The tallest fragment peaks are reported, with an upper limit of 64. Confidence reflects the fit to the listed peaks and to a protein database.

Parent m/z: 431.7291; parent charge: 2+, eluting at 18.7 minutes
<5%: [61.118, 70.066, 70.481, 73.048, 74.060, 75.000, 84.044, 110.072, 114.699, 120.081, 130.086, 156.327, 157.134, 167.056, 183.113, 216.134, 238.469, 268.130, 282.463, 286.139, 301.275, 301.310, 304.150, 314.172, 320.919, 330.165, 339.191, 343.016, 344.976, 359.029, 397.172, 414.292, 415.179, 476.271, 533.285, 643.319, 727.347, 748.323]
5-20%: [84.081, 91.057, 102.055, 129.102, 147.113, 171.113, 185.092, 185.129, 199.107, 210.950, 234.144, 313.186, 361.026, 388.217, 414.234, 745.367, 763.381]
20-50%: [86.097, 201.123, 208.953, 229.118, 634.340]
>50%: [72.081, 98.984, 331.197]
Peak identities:
m/z 147.113: y1 +K
m/z 234.144: y2 +S
m/z 331.197: y3 +P
m/z 634.340: y6 +TTT
m/z 763.381: y7 +E
m/z 229.118: b2 +VE
m/z 330.165: b3 +T
m/z 129.102: y1-H2O
m/z 130.086: y1-NH3
m/z 216.134: y2-H2O
m/z 313.186: y3-H2O
m/z 314.172: y3-NH3
m/z 414.234: y4-H2O
m/z 745.367: y7-H2O
m/z 201.123: a2
m/z 171.113: internal-TP-CO
m/z 185.092: internal-PS
m/z 199.107: internal-TP
m/z 268.130: internal-TPS-H2O
m/z 286.139: internal-TPS
m/z 304.150: internal-TTT
m/z 70.066: immonium P
m/z 72.081: immonium V
m/z 74.060: immonium T
m/z 84.044: immonium E-H2O
m/z 84.081: immonium K-NH3
m/z 102.055: immonium E
Candidate peptides:
  VETTTPSK [0.99]
Chemical formula: C36H63N9O15
Theoretical neutral mass: 861.4444 Da
Mass error: -0.8 ppm
Explained intensity: 62%
Backbone bonds with an ion: 6 of 7
Order not shown by the fragments: none

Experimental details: In terms of species, the sample is from Homo sapiens. Digestion protease: trypsin. Fragmentation was done with HCD.